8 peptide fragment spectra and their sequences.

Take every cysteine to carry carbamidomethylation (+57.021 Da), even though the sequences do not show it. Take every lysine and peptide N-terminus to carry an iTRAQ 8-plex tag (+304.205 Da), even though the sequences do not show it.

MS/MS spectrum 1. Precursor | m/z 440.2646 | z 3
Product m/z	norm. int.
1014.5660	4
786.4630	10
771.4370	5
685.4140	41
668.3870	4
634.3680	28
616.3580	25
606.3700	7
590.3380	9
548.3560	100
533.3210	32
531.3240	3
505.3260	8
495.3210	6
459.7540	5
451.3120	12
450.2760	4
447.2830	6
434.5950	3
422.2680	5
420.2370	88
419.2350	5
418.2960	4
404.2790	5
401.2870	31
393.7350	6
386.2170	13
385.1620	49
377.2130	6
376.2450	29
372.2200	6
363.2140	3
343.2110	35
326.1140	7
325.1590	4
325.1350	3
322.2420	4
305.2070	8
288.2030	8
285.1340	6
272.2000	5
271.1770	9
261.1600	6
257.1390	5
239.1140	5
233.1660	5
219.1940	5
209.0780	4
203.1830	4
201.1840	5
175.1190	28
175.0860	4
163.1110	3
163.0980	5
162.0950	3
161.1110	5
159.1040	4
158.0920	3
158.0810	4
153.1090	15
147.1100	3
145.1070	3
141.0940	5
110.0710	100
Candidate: DLTHFLLR, probability 99%
Mass error: +0.6 ppm | Bonds covered: 7 of 7 | Neutral mass: 1317.772 Da | Residues the ladder does not order: none
Ions assigned:
* 110.0710 = imm. H
* 158.0920 = y1-NH3
* 175.1190 = y1
* 233.1660 = internal FL-CO
* 239.1140 = internal TH
* 257.1390 = internal HF-CO
* 261.1600 = internal FL
* 271.1770 = y2-NH3
* 285.1340 = internal HF
* 288.2030 = y2
* 343.2110 = y5(2+)
* 377.2130 = b4-H2O(2+)
* 386.2170 = b4(2+)
* 393.7350 = y6(2+)
* 401.2870 = y3
* 420.2370 = b1
* 450.2760 = y7(2+)
* 459.7540 = b5(2+)
* 505.3260 = a2
* 531.3240 = y4-NH3
* 533.3210 = b2
* 548.3560 = y4
* 616.3580 = b3-H2O
* 634.3680 = b3
* 668.3870 = y5-NH3
* 685.4140 = y5
* 771.4370 = b4
* 786.4630 = y6

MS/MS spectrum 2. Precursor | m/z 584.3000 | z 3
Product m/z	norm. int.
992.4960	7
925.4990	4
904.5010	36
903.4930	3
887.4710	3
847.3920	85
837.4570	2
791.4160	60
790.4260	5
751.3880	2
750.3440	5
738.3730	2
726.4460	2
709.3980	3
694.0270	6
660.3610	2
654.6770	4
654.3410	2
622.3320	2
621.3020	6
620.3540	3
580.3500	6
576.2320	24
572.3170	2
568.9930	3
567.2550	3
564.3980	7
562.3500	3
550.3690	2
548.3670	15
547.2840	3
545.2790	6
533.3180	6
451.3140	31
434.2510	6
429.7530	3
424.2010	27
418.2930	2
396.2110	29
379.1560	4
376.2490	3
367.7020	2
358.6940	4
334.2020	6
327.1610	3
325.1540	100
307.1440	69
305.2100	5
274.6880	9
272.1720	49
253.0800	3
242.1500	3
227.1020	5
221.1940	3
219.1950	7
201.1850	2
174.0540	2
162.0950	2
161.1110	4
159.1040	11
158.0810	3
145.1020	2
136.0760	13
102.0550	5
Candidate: EVSNGLPESFDPR, probability 99%
Mass error: -3.3 ppm | Bonds covered: 8 of 12 | Neutral mass: 1749.878 Da | Residues the ladder does not order: N4-G5, S9-D11, P12-R13
Ions assigned:
* 102.0550 = imm. E
* 272.1720 = y2
* 305.2100 = whole tag
* 424.2010 = y7(2+)
* 434.2510 = b1
* 533.3180 = b2
* 576.2320 = internal PESFD
* 620.3540 = b3
* 621.3020 = y5
* 750.3440 = y6
* 791.4160 = b5
* 847.3920 = y7
* 887.4710 = b6-NH3
* 904.5010 = b6

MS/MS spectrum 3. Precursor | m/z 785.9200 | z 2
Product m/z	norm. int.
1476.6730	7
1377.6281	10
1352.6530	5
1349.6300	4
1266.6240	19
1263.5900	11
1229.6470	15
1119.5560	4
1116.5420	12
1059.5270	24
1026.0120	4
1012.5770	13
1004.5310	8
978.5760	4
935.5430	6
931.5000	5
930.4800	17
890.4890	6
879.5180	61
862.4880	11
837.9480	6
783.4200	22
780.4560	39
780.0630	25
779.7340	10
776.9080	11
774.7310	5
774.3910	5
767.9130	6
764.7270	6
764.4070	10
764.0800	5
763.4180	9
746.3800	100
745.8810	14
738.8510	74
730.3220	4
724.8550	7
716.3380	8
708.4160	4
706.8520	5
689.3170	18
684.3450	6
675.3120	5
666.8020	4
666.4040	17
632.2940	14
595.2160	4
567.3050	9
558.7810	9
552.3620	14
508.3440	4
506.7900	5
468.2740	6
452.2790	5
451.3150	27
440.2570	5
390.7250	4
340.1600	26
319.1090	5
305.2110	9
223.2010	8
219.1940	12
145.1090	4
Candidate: FDNEYFK, probability 90%
Mass error: -2.2 ppm | Bonds covered: 4 of 6 | Neutral mass: 1569.825 Da | Residues the ladder does not order: E4-F6
Ions assigned:
* 305.2110 = whole tag
* 451.3150 = y1
* 452.2790 = b1
* 567.3050 = b2
* 776.9080 = parent-H2O(2+)
* 890.4890 = y4
* 1004.5310 = y5
* 1119.5560 = y6

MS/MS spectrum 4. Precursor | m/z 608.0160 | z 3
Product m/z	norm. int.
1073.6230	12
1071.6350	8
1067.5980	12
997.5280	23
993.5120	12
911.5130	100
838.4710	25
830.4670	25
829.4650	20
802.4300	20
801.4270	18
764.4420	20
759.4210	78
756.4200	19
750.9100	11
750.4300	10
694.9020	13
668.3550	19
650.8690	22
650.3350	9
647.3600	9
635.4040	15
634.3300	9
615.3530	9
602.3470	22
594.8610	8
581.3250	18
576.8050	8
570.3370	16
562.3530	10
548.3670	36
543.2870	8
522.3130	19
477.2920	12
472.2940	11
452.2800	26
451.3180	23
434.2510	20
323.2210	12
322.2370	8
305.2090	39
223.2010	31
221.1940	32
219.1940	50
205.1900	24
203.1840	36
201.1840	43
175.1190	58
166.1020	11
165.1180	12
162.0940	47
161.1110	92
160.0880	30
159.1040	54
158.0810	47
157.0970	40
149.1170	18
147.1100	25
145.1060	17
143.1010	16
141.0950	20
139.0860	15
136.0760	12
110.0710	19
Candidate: EAEKYAPLHR, probability 99%
Mass error: -5.3 ppm | Bonds covered: 6 of 9 | Neutral mass: 1821.026 Da | Residues the ladder does not order: A2-E3, P7-H9
Ions assigned:
* 110.0710 = imm. H
* 136.0760 = imm. Y
* 175.1190 = y1
* 434.2510 = b1
* 477.2920 = a2
* 522.3130 = y4
* 594.8610 = y7(2+)
* 602.3470 = parent-NH3(3+)
* 615.3530 = b5(2+)
* 634.3300 = b3
* 650.8690 = b6(2+)
* 694.9020 = y9(2+)
* 756.4200 = y6

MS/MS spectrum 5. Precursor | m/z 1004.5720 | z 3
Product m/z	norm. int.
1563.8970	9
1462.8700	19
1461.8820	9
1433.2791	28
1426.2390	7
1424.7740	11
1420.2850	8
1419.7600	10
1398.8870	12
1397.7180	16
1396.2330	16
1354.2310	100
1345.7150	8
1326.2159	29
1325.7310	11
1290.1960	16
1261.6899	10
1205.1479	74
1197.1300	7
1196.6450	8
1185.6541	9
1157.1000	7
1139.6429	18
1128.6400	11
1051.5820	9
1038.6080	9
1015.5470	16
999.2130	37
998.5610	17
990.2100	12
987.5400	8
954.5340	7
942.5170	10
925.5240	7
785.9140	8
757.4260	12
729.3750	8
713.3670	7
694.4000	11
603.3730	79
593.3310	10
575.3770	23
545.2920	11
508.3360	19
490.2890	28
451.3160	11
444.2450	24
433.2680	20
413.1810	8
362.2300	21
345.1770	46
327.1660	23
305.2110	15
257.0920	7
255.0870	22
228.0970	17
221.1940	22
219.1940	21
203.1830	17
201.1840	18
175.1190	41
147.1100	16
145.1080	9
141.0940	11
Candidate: GAGLPWELGLAETQQTLVLNGLRDR, probability 90%
Mass error: +14.4 ppm | Bonds covered: 9 of 24 | Neutral mass: 3010.694 Da | Residues the ladder does not order: P5-E7, L10-E12, T13-D24
Ions assigned:
* 175.1190 = y1
* 305.2110 = whole tag
* 362.2300 = b1
* 413.1810 = internal PWE
* 433.2680 = b2
* 490.2890 = b3
* 575.3770 = a4
* 603.3730 = b4
* 713.3670 = y6-NH3
* 757.4260 = y13(2+)
* 925.5240 = y8-NH3
* 942.5170 = y17(2+)
* 998.5610 = parent-H2O(3+)
* 1015.5470 = b7
* 1038.6080 = y9-NH3
* 1128.6400 = b8
* 1139.6429 = y10-NH3
* 1185.6541 = b9
* 1196.6450 = y21-NH3(2+)
* 1205.1479 = y21(2+)
* 1261.6899 = y22(2+)
* 1290.1960 = y23(2+)
* 1325.7310 = y24(2+)

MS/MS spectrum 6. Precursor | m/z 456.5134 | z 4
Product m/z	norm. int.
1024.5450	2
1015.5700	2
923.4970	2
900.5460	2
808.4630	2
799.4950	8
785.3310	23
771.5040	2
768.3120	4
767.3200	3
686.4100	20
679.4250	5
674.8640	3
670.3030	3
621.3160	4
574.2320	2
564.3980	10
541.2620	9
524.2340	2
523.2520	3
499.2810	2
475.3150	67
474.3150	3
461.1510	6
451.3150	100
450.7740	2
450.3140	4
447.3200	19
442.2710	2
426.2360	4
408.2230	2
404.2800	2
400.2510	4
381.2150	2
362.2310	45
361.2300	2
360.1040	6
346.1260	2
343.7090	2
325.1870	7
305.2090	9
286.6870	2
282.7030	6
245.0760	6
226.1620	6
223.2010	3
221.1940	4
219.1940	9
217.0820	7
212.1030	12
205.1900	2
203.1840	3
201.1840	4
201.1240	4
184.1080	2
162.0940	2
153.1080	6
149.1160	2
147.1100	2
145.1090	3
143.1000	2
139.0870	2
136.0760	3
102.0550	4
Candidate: GIPNLTDEDIK, probability 99%
Mass error: -2.9 ppm | Bonds covered: 9 of 10 | Neutral mass: 1822.024 Da | Residues the ladder does not order: P3-N4
Ions assigned:
* 102.0550 = imm. E
* 184.1080 = internal PN-CO
* 212.1030 = internal PN
* 217.0820 = internal TD
* 226.1620 = y1(2+)
* 245.0760 = internal DE
* 282.7030 = y2(2+)
* 305.2090 = whole tag
* 325.1870 = internal IPN
* 360.1040 = internal DED
* 362.2310 = b1
* 447.3200 = a2
* 451.3150 = y1
* 461.1510 = internal TDED
* 475.3150 = b2
* 541.2620 = internal PNLTD
* 564.3980 = y2
* 670.3030 = internal PNLTDE
* 674.8640 = y9(2+)
* 679.4250 = y3
* 686.4100 = b4
* 771.5040 = a5
* 799.4950 = b5
* 808.4630 = y4
* 900.5460 = b6
* 923.4970 = y5
* 1015.5700 = b7
* 1024.5450 = y6

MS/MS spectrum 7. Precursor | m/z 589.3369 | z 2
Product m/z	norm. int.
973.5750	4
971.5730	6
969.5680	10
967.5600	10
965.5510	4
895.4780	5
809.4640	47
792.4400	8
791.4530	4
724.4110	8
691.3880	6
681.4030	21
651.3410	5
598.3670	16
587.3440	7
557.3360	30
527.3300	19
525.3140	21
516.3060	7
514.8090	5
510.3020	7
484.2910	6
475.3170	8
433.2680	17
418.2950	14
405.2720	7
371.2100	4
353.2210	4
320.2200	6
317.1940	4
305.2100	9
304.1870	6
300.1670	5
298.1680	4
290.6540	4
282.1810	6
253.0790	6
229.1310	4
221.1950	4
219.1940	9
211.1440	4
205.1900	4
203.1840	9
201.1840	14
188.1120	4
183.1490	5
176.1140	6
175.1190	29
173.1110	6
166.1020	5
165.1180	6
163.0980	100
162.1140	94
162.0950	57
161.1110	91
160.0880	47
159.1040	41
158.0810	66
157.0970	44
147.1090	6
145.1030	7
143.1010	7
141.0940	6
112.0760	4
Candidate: QM[+15.9949]APLAAR, probability 90%
Mass error: +0.1 ppm | Bonds covered: 5 of 7 | Neutral mass: 1176.659 Da | Residues the ladder does not order: P4-L5
Ions assigned:
* 175.1190 = y1
* 229.1310 = y2-NH3
* 300.1670 = y3-NH3
* 305.2100 = whole tag
* 317.1940 = y3
* 405.2720 = a1
* 433.2680 = b1
* 510.3020 = y5-NH3
* 516.3060 = b2-CH4SO
* 527.3300 = y5
* 557.3360 = parent-CH4SO(2+)
* 587.3440 = b3-CH4SO
* 598.3670 = y6
* 651.3410 = b3
* 681.4030 = y7-CH4SO

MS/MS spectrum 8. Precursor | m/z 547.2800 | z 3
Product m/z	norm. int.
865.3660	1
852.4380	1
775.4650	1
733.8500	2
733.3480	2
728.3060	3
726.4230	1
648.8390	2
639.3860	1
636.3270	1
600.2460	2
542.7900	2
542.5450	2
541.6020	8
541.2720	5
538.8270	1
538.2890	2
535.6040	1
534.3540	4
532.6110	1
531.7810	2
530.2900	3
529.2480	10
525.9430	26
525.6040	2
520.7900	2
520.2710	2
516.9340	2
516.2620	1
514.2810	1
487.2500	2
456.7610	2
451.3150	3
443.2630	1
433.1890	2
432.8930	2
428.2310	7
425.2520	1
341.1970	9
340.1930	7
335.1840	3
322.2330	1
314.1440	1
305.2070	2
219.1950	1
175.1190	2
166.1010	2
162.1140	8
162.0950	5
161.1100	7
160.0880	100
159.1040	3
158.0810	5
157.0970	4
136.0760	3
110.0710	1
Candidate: LQQTHQYM[+15.9949]DR, probability 90%
Mass error: +5.5 ppm | Bonds covered: 4 of 9 | Neutral mass: 1638.818 Da | Residues the ladder does not order: L1-T4, Y7-D9
Ions assigned:
* 110.0710 = imm. H
* 136.0760 = imm. Y
* 175.1190 = y1
* 433.1890 = y6(2+)
* 456.7610 = b5(2+)
* 520.7900 = b6(2+)
* 525.9430 = parent-CH4SO(3+)
* 541.2720 = parent-H2O(3+)
* 541.6020 = parent-NH3(3+)
* 600.2460 = y4
* 728.3060 = y5
* 733.3480 = b9(2+)
* 733.8500 = b9(2+) M+1
* 775.4650 = b4
* 865.3660 = y6

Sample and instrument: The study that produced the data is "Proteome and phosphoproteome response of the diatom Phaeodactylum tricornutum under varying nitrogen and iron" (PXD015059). organism=Phaeodactylum tricornutum. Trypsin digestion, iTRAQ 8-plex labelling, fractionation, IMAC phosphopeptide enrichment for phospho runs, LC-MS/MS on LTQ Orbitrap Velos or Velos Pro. For digestion, trypsin was used. The experiment used LTQ Orbitrap Velos as its mass spectrometer.